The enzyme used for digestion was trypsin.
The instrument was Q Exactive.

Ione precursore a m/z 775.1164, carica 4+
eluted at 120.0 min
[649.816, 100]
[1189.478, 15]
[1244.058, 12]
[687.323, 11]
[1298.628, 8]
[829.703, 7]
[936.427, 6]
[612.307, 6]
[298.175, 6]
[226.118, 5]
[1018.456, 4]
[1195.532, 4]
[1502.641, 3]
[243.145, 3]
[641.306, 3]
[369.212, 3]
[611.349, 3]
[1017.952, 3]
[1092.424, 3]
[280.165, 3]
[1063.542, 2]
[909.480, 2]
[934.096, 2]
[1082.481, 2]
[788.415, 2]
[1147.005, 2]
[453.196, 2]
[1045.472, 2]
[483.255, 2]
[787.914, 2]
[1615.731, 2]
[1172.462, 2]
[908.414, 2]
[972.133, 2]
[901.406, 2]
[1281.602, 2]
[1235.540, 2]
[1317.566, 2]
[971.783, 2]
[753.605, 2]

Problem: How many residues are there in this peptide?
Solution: A total of 26 residues.

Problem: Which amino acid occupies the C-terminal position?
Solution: Residue: arginine (R).

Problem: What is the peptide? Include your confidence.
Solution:
  SPLANKPPEEYGNTWDPRSGVDWYYR 99%

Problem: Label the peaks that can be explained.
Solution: internal NK (243.145), b3-H2O (280.165), b3 (298.175), b4 (369.212), internal PPEE (453.196), b5 (483.255), b6 (611.349), internal PRSGVD (612.307), y10-NH3 2+ (641.306), y10 2+ (649.816), y4 (687.323), y20 3+ (829.703), y6 (901.406), y23 3+ (934.096), y15 2+ (936.427), y24 3+ (971.783), y16 2+ (1017.952), y16 2+ 13C (1018.456), y8 (1045.472), b10 (1063.542), y17 2+ (1082.481), y18 2+ (1147.005), y19 2+ (1195.532), y20-NH3 2+ (1235.540), y20 2+ (1244.058), y10-NH3 (1281.602), y10 (1298.628)

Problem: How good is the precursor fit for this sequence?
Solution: The calculated m/z comes out at 775.1164, for an error of 0.0 ppm.

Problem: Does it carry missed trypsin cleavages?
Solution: Count: 1. Location: after R18.

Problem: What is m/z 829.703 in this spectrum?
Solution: The signal at m/z 829.703 is annotated y20 3+: the last 20 residues (PPEEYGNTWDPRSGVDWYYR), charge 3+.

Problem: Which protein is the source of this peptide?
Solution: Uncharacterized protein (ECC02_007044, A0A7J6Y0E1, Trypanosoma cruzi), residues 43 to 68 (other genes whose proteins hold it: 3).